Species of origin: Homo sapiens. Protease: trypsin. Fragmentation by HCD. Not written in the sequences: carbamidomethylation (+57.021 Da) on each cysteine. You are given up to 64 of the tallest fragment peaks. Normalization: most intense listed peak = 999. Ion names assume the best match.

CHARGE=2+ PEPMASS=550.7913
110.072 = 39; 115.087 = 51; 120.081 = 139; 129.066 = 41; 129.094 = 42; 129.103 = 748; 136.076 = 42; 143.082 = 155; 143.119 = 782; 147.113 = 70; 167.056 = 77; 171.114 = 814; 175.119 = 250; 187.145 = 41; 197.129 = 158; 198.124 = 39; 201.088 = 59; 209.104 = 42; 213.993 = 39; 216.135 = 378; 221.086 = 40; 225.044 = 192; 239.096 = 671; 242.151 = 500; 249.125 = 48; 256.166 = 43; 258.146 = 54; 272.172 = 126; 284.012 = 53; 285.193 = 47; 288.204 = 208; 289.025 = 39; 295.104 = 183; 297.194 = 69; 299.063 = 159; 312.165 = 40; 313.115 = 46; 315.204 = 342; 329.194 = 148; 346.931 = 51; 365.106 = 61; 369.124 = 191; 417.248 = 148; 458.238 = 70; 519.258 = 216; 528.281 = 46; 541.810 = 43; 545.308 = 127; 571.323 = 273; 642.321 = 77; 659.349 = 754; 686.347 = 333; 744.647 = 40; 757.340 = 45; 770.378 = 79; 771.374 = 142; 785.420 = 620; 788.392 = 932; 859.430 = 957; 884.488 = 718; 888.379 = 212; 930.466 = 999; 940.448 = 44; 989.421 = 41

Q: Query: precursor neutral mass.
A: 1099.568 Da. Working: subtract the proton mass 1.00728 from the m/z, then multiply by 2.

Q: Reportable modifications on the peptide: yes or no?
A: No, nothing to report.

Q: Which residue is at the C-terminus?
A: R (arginine).

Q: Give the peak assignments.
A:
mz,ion
175.119,y1
288.204,y2
417.248,y3
545.308,y4
659.349,y5
788.392,y6
859.430,y7
930.466,y8
171.114,b2
242.151,b3
528.281,y4-NH3
642.321,y5-NH3
770.378,y6-H2O
143.119,a2
115.087,int AA-CO
143.082,int AA
201.088,int AE
256.166,int LAA

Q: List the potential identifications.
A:
- GLAAENQELR - confident, 99%

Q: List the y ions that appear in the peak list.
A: y1, y2, y3, y4, y5, y6, y7 and y8.

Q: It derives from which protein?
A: CREB/ATF bZIP transcription factor (CREBZF, Q9NS37), residues 238 to 247.

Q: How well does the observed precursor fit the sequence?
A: The error is +5.3 ppm, given a calculated m/z of 550.7884.